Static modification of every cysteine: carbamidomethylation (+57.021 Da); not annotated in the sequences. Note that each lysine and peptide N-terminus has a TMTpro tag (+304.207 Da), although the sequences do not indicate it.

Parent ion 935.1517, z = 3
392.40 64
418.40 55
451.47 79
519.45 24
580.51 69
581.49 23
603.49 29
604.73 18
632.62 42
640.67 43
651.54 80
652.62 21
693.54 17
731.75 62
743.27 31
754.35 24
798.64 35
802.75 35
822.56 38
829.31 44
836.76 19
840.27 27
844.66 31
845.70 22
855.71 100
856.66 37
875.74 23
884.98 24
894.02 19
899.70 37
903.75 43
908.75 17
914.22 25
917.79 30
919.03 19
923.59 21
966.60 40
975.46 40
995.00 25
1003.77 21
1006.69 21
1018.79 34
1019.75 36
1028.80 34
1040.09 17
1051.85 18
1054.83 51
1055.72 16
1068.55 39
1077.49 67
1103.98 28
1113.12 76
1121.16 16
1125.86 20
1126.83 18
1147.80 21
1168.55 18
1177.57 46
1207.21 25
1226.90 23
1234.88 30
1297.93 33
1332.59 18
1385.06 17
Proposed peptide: SPNGPSPIATASGQSEYGFAEK - 99%
Modified residues: only the fixed ones
Molecular formula: C111[13C]14H193N27[15N]4O41
Calculated mass: 2802.4321 Da
Precursor mass error: +0.4 ppm
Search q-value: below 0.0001
Protein: Bridge-like lipid transfer protein family member 3B (BLTP3B, A0JNW5)
Taxon: Homo sapiens
Neutral mass: 2802.433 Da
Residues the ladder does not order: P2-N3, G4-S6, P7-I8, S12-Q14
Assigned peaks:
392.40: b1
451.47: y1
580.51: y2
581.49: y2 isotope
603.49: b3
640.67: b11-18^2
651.54: y3
652.62: y3 isotope
754.35: y11^2
798.64: y4
829.31: b15^2
840.27: y13^2
844.66: b6
845.70: b6 isotope
855.71: y5
856.66: y5 isotope
875.74: y14^2
975.46: b17^2
1003.77: b18^2
1018.79: y6
1054.83: b8
1055.72: b8 isotope
1077.49: b19^2
1125.86: b9
1126.83: b9 isotope
1147.80: y7
1177.57: b21^2
1226.90: b10
1234.88: y8
1297.93: b11

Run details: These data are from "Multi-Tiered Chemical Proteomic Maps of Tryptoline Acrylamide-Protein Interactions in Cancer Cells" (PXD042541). Species of origin: Homo sapiens. Experimental condition: strain: Ramos; material: cells. The proteins underwent trypsin digestion. Fragmentation | CID. Fragment tolerance: 0.5 m/z.